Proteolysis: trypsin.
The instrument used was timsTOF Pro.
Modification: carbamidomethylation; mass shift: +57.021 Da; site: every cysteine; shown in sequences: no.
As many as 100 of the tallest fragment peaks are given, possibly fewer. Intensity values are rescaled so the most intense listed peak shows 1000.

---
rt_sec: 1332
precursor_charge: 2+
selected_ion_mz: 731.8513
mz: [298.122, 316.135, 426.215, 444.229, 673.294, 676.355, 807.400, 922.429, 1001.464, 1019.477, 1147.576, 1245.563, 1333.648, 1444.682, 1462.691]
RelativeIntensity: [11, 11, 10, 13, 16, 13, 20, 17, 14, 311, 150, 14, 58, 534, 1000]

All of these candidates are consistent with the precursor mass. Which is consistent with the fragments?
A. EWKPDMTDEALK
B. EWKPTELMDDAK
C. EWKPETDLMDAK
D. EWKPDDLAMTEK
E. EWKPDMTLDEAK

Answer: E
Compare the matched b and y ions: 8 for A, 7 for B, 7 for C, 7 for D and 10 for E.

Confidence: confident, 99%
Fragment annotation:
676.355 y6
807.400 y7
922.429 y8
1019.477 y9
1147.576 y10
1333.648 y11
316.135 b2
444.229 b3
1001.464 b8
1245.563 b10
298.122 b2-H2O
426.215 b3-H2O
673.294 int(PDMTLD)